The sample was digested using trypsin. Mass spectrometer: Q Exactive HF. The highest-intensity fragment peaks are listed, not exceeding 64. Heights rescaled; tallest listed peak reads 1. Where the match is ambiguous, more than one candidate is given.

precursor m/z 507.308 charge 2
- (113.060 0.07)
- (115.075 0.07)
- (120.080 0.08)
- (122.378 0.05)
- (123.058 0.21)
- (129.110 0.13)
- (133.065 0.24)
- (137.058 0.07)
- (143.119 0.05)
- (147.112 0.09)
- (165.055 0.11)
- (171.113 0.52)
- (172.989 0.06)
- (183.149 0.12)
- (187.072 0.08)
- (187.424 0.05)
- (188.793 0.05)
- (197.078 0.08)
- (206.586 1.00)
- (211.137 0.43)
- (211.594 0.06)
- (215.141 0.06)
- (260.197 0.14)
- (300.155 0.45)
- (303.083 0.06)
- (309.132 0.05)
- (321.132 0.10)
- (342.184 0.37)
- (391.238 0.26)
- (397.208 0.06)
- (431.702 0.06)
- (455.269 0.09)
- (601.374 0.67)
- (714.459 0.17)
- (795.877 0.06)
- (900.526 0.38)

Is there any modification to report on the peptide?
No reportable modification.

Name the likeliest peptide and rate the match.
IGELPIMLK 99%

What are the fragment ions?
143.119 (a2); 147.112 (y1); 171.113 (b2); 187.072 (internal GE); 260.197 (y2); 300.155 (b3); 342.184 (internal PIM); 391.238 (y3); 397.208 (internal GELP); 455.269 (internal LPIM); 601.374 (y5); 714.459 (y6); 900.526 (y8)

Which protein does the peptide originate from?
DNA-directed RNA polymerase subunit beta (PF1564, Q8U0M3), residues 120 to 128.

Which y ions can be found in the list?
y1, y2, y3, y5, y6 and y8.